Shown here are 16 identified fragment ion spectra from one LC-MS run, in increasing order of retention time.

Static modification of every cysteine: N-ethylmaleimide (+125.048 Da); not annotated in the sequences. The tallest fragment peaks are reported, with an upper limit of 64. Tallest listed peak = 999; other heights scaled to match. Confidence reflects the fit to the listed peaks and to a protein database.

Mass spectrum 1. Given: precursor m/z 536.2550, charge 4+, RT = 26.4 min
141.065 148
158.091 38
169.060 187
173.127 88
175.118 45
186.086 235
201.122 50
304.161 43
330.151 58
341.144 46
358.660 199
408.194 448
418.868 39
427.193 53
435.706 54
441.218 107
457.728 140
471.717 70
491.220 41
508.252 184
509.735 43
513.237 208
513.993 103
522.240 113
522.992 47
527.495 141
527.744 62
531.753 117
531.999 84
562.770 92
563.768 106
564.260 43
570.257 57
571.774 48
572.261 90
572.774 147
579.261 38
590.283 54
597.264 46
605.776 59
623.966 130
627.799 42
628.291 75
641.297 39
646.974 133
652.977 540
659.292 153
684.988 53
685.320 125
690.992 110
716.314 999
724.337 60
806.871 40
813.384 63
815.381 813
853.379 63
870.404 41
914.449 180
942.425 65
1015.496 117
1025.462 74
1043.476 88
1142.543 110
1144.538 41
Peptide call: ANSTRPNEQETVVGSMHER
Confidence in the match: 0.99
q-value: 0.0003
Precursor neutral mass: 2140.991 Da
What each peak is:
a2	158.09
b2-17	169.06
internal-TV-28	173.13
y1	175.12
b2	186.09
internal-TV	201.12
y2	304.16
y5^2+	330.15
internal-PNE	341.14
y6^2+	358.66
y7^2+	408.19
b8-17^2+	427.19
b8^2+	435.71
y3	441.22
y8^2+	457.73
b9-17^2+	491.22
y9^2+	508.25
b5-17	513.24
precursor-18^4+	531.75
precursor-17^4+	532.00
y10-18^2+	563.77
b10^2+	564.26
y4	572.26
y10^2+	572.77
y15^3+	590.28
b11-18^2+	605.78
y16^3+	623.97
y11-18^2+	627.80
y11-17^2+	628.29
y17^3+	652.98
y5	659.29
y18^3+	690.99
y6	716.31
b7-17	724.34
y14^2+	806.87
y7	815.38
b8-17	853.38
b8	870.40
y8	914.45
y9	1015.50
y10	1144.54

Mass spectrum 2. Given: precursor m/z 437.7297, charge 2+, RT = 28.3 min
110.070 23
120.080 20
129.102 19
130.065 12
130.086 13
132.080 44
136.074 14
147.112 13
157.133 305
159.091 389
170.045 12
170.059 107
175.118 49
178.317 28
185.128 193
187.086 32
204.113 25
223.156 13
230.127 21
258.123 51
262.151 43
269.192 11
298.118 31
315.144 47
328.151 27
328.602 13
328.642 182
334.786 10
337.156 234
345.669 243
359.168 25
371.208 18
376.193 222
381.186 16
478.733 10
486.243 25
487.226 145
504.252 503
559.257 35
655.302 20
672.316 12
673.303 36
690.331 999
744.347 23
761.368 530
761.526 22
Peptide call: LAWQNSR
Confidence in the match: 0.99
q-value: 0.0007
Precursor neutral mass: 873.445 Da
What each peak is:
a2	157.13
imm. W	159.09
y1	175.12
b2	185.13
internal-AW-28	230.13
internal-AW	258.12
y2	262.15
internal-WQ	315.14
y5-17^2+	337.16
y5^2+	345.67
y3-17	359.17
b3	371.21
y3	376.19
y6^2+	381.19
y4-18	486.24
y4-17	487.23
y4	504.25
y5-18	672.32
y5-17	673.30
y5	690.33
y6-17	744.35
y6	761.37

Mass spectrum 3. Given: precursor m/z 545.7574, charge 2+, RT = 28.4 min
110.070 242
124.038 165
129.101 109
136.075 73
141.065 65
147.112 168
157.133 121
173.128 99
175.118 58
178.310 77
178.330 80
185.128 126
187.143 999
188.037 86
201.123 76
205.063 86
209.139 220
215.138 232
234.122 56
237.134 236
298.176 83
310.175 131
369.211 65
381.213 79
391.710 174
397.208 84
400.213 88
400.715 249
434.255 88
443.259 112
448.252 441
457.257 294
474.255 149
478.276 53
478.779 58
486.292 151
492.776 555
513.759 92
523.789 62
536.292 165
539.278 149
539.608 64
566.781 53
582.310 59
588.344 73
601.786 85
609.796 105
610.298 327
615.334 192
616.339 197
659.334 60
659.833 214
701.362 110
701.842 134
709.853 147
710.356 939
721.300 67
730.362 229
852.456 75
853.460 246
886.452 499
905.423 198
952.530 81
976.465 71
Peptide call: GM[+15.9949]GVDEPLEK
Confidence in the match: 0.90
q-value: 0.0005
Precursor neutral mass: 1089.500 Da
What each peak is:
y1-18	129.10
b2-64	141.07
y1	147.11
b2	205.06
y4	486.29
precursor-64^2+	513.76
y5	615.33
y6	730.36
y8	886.45

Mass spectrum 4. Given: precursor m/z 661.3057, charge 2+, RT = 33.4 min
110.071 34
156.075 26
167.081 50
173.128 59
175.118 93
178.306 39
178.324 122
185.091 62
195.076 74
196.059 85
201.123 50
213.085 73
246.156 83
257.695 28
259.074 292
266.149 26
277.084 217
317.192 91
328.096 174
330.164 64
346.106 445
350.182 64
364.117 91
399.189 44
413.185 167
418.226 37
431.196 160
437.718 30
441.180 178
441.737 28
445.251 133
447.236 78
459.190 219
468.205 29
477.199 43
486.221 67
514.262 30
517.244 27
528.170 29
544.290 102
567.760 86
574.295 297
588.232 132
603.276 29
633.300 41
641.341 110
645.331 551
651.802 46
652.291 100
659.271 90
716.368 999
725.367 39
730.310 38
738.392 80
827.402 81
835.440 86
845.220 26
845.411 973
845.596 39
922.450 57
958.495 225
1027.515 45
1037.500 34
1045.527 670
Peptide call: EM[+15.9949]SLEAAEQAAR
Confidence in the match: 0.99
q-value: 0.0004
Precursor neutral mass: 1320.597 Da
What each peak is:
internal-SL-28	173.13
y1	175.12
internal-SL	201.12
b2-64	213.09
y2	246.16
b2-18	259.07
b2	277.08
y3	317.19
internal-SLE	330.16
b3-18	346.11
b3	364.12
y4	445.25
b4-18	459.19
b4	477.20
y10-18^2+	514.26
y5	574.30
b5-18	588.23
y6	645.33
b6-18	659.27
y7	716.37
b7-18	730.31
y8-18	827.40
y8	845.41
y9	958.50
y10-18	1027.52
y10	1045.53

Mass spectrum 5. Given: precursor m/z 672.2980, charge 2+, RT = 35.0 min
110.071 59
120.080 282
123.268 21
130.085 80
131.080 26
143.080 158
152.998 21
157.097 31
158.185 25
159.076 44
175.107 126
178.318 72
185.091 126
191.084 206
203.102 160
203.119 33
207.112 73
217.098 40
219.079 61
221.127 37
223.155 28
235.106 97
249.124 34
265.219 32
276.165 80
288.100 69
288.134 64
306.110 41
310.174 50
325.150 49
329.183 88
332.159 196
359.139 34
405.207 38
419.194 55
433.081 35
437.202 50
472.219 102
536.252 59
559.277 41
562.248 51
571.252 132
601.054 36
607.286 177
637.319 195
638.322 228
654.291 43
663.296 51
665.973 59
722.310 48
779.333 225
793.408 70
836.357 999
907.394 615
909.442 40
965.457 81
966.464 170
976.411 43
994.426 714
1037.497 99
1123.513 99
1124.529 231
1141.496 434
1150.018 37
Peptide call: TTFSAGGDAMETR
Confidence in the match: 0.99
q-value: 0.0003
Precursor neutral mass: 1342.581 Da
What each peak is:
imm. F	120.08
internal-SA-28	131.08
internal-SA	159.08
a2	175.11
b2-18	185.09
b2	203.10
internal-FS-28	207.11
internal-FS-18	217.10
internal-TF-28	221.13
internal-FS	235.11
internal-TF	249.12
y2	276.17
b3-18	332.16
y3	405.21
b4-18	419.19
b4	437.20
y4	536.25
y11-18^2+	562.25
y11^2+	571.25
y5	607.29
precursor-18^2+	663.30
y6	722.31
y7	779.33
y8	836.36
y9	907.39
y10-18	976.41
y10	994.43
y11	1141.50

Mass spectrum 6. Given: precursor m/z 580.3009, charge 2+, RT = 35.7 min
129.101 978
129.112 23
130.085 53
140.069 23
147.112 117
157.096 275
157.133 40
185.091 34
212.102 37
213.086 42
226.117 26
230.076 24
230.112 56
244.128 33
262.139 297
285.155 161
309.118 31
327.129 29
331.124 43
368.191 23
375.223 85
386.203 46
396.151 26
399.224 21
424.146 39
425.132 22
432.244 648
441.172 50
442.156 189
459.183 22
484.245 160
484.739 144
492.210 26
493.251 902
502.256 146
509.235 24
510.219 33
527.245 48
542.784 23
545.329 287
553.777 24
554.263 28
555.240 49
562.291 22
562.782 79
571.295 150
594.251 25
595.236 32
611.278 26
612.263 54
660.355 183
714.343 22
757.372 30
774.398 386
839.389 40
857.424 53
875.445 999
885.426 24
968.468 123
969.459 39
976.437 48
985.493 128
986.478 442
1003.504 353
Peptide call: GVQTNDIGLDK
Confidence in the match: 0.99
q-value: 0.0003
Precursor neutral mass: 1158.587 Da
What each peak is:
a2	129.10
y1-17	130.09
y1	147.11
b2	157.10
internal-QT-18	212.10
internal-ND	230.08
internal-QT	230.11
y2-18	244.13
y2	262.14
b3	285.16
internal-TND	331.12
b4-18	368.19
y3	375.22
b4	386.20
internal-DIGL	399.22
y4	432.24
internal-QTND	459.18
y9-18^2+	493.25
y9^2+	502.26
y10-18^2+	542.78
y5	545.33
precursor-18^2+	571.30
y6	660.36
y7-17	757.37
y7	774.40
y8	875.45
y9-18	985.49
y9-17	986.48
y9	1003.50

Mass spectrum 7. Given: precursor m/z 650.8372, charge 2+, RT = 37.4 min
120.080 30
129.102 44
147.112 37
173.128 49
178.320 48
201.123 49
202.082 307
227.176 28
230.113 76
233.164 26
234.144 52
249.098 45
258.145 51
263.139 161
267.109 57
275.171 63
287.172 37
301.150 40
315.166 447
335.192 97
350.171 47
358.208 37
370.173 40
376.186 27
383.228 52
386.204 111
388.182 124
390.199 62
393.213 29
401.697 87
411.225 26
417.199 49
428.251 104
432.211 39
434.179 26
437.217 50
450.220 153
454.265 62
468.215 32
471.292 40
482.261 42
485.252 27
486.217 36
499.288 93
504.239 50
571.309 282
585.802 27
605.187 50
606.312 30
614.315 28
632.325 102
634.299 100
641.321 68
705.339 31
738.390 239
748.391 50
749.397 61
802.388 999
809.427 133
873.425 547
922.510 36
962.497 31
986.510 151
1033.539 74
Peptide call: SNLIAPAPTM[+15.9949]NR
Confidence in the match: 0.99
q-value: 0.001
Precursor neutral mass: 1299.660 Da
What each peak is:
b2	202.08
internal-LI	227.18
a3	287.17
b3	315.17
y7^2+	401.70
b4-17	411.23
b4	428.25
y8^2+	437.22
a5	471.29
b5-17	482.26
b5	499.29
y5	634.30
y6	705.34
y7-64	738.39
y7	802.39
y8-64	809.43
y8	873.43
y9-64	922.51
y9	986.51

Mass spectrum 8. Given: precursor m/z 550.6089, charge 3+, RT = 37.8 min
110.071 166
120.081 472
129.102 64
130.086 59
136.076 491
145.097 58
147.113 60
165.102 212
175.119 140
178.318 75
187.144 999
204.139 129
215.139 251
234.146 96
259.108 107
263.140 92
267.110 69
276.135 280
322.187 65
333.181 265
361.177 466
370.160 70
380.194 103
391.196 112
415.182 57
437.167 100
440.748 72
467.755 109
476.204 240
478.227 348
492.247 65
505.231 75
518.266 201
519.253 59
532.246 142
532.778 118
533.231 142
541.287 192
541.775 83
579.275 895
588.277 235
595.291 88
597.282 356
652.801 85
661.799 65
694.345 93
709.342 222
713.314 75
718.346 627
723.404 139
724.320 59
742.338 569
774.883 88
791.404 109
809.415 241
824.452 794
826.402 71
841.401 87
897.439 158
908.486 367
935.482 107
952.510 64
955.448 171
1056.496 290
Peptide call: TLLEHTNVYTSSER
Confidence in the match: 0.99
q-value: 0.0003
Precursor neutral mass: 1648.805 Da
What each peak is:
imm. H	110.07
imm. Y	136.08
y1	175.12
a2	187.14
b2	215.14
internal-VY	263.14
internal-EH	267.11
internal-LEH	380.19
y3	391.20
y4	478.23
y5	579.28
y10-18^2+	588.28
y10^2+	597.28
y11-18^2+	652.80
y11^2+	661.80
y12-18^2+	709.34
y12^2+	718.35
y6-18	724.32
y6	742.34
y13^2+	774.88
b7-18	791.40
b7	809.42
y7	841.40
b8	908.49
y8	955.45
y9	1056.50

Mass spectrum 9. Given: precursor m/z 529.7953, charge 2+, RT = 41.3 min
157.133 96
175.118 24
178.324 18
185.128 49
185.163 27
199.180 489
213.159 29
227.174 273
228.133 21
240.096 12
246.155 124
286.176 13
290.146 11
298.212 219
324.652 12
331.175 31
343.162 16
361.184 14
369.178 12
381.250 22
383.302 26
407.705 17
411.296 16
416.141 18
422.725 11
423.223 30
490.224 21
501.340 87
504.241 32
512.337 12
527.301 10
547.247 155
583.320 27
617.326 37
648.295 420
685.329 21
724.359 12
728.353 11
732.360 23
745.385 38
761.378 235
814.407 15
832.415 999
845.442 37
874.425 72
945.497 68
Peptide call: IIAITGEDAR
Confidence in the match: 0.99
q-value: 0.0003
Precursor neutral mass: 1057.576 Da
What each peak is:
y1	175.12
a2	199.18
b2	227.17
y2	246.16
internal-AIT	286.18
b3	298.21
y6^2+	324.65
y3	361.18
a4	383.30
y8-18^2+	407.71
b4	411.30
y4	490.22
b5	512.34
y5	547.25
y6	648.30
y7	761.38
y8-18	814.41
y8	832.42
y9	945.50
Probable second peptide in the scan: ALEQLDVDR, 2+, precursor 529.78. Ions: b2 185.13, y2 290.15, y4 504.24, y5 617.33, y6 745.39, y7 874.43

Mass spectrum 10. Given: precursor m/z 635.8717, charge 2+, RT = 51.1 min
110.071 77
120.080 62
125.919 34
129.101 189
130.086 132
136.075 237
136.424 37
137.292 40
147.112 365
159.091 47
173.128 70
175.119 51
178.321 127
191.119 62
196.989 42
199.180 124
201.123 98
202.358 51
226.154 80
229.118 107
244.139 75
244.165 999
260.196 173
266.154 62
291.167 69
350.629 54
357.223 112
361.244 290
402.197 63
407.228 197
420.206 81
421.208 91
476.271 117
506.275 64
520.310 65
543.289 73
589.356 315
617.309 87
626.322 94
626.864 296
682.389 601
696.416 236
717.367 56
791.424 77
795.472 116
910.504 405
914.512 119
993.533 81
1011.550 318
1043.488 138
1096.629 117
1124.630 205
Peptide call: SIRPLDIDTIK
Confidence in the match: 0.99
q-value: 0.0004
Precursor neutral mass: 1269.729 Da
What each peak is:
y1-18	129.10
y1-17	130.09
y1	147.11
a2	173.13
b2	201.12
internal-LD	229.12
y2	260.20
b3	357.22
y3	361.24
y4	476.27
b9^2+	506.28
y5	589.36
precursor-18^2+	626.86
b6	682.39
b7	795.47
b8	910.50
y8	914.51
b9-18	993.53
b9	1011.55
a10	1096.63
b10	1124.63

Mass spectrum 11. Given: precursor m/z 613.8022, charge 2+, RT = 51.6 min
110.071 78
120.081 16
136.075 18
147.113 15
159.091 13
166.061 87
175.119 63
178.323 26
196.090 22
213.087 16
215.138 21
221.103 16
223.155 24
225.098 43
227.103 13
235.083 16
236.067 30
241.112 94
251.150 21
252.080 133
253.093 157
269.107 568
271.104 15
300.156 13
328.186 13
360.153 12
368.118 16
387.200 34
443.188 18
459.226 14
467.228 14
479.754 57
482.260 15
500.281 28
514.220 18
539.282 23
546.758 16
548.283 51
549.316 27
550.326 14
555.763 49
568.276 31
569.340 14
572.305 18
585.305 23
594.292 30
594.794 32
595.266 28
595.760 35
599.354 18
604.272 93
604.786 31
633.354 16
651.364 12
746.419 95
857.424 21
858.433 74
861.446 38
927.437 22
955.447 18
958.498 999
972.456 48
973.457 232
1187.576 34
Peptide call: MHPDFVLPDR
Confidence in the match: 0.99
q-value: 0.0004
Precursor neutral mass: 1225.590 Da
What each peak is:
imm. H	110.07
imm. F	120.08
y1	175.12
internal-PD	213.09
a2	241.11
b2	269.11
internal-PDF	360.15
y3	387.20
internal-PDFV	459.23
y8^2+	479.75
y4	500.28
y9-18^2+	539.28
y9^2+	548.28
internal-PDFVL	572.31
y5	599.35
y6	746.42
y7	861.45
y8	958.50

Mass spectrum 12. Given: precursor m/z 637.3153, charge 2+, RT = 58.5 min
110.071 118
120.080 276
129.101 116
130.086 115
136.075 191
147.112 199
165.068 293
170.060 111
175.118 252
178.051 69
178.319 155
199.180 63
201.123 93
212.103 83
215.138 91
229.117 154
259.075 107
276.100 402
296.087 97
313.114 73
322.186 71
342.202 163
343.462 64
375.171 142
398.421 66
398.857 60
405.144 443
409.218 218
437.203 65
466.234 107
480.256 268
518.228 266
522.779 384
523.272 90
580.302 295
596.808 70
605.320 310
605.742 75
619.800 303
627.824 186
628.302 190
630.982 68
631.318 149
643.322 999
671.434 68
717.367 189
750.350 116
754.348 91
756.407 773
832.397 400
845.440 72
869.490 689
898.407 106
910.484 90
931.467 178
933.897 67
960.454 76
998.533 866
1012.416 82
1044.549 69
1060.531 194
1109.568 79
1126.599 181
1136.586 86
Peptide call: M[+15.9949]QELIYASFR
Confidence in the match: 0.99
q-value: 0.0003
Precursor neutral mass: 1272.616 Da
What each peak is:
imm. F	120.08
imm. Y	136.08
y1	175.12
b2-64	212.10
b2-17	259.08
b2	276.10
y2	322.19
b3	405.14
y3	409.22
y4	480.26
b4	518.23
precursor-64^2+	605.32
precursor-18^2+	628.30
b5	631.32
y5	643.32
y6	756.41
y7	869.49
y8	998.53
y9-17	1109.57
y9	1126.60

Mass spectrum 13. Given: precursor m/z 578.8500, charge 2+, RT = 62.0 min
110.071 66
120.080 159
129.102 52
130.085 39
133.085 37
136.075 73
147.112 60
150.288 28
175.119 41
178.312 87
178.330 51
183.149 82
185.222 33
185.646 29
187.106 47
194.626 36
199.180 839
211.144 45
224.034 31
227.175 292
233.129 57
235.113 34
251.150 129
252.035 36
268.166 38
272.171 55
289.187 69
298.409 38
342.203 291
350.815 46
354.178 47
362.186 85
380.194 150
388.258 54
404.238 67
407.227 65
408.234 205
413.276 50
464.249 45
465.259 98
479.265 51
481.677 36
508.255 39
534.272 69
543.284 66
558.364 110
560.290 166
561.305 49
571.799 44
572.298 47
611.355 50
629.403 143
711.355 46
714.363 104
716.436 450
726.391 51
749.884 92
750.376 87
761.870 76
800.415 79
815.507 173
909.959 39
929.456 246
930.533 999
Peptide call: LIDVSAGLVAAK
Confidence in the match: 0.99
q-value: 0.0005
Precursor neutral mass: 1155.685 Da
What each peak is:
y1-18	129.10
y1-17	130.09
y1	147.11
a2	199.18
b2	227.18
y3	289.19
b3	342.20
y4	388.26
y6	558.36
y7	629.40
y8	716.44
y9	815.51
y10	930.53

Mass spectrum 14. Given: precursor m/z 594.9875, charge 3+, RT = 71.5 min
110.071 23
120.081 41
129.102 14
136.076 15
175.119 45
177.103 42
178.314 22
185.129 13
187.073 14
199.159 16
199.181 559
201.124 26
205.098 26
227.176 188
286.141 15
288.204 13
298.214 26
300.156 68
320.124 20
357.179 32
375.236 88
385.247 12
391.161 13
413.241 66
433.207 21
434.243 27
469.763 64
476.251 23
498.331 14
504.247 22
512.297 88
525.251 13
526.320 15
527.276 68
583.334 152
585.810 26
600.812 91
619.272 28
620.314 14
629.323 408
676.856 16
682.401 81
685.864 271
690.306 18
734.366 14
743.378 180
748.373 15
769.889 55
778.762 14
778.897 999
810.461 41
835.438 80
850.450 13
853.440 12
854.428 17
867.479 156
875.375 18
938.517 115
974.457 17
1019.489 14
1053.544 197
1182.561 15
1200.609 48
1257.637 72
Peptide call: LIADLGFDAGQVAHSIR
Confidence in the match: 0.99
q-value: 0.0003
Precursor neutral mass: 1781.941 Da
What each peak is:
imm. H	110.07
imm. F	120.08
y1	175.12
internal-GF-28	177.10
internal-IA	185.13
internal-AD	187.07
a2	199.18
internal-SI	201.12
internal-GF	205.10
b2	227.18
internal-DLG	286.14
y2	288.20
b3	298.21
internal-IAD	300.16
internal-GFD	320.12
internal-ADLG	357.18
y3	375.24
a4	385.25
internal-GFDA	391.16
b4	413.24
internal-DLGF	433.21
y8^2+	434.24
y9^2+	469.76
a5	498.33
y4	512.30
b5	526.32
y10^2+	527.28
y11^2+	600.81
y12-18^2+	620.31
y12^2+	629.32
y13-18^2+	676.86
y6	682.40
y13^2+	685.86
y14-18^2+	734.37
y14^2+	743.38
y15-18^2+	769.89
y15^2+	778.90
y7	810.46
y16^2+	835.44
y8-17	850.45
y8	867.48
y9	938.52
y10	1053.54
y12	1257.64

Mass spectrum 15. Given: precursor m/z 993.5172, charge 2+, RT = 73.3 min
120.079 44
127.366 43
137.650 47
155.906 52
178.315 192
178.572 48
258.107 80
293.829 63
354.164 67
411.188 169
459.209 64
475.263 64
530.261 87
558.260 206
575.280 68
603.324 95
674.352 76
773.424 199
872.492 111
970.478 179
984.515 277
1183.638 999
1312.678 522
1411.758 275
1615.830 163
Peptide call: QELGFVEPDVVGIQAQTR
Confidence in the match: 0.99
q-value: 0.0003
Precursor neutral mass: 1985.020 Da
What each peak is:
imm. F	120.08
b2	258.11
b3-17	354.16
b4-17	411.19
y4	475.26
b5-17	558.26
b5	575.28
y5	603.32
b6	674.35
y7	773.42
y8	872.49
precursor-18^2+	984.52
y11	1183.64
y12	1312.68
y13	1411.76
y15	1615.83

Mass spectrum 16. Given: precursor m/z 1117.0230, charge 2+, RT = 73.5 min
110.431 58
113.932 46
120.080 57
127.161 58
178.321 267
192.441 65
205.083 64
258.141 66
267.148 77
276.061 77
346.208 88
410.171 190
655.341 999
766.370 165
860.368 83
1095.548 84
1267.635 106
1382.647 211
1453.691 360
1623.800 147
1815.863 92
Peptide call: FFDAEGLADQLENQPPDAQK
Confidence in the match: 0.90
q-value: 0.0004
Precursor neutral mass: 2232.031 Da
What each peak is:
imm. F	120.08
y2-17	258.14
a2	267.15
y3	346.21
b3	410.17
y6	655.34
y7-17	766.37
y11	1267.64
y12	1382.65
y13	1453.69
y15	1623.80

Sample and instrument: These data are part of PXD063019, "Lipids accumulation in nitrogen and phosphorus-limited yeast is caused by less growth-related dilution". The study's record names Yarrowia lipolytica and Rhodotorula toruloides. Recorded for this sample: strain: IFO0880; material: cells; method: label-free data-dependent acquisition, Orbitrap Fusion Lumos. Protease: trypsin. Tandem mass spectra were obtained by HCD.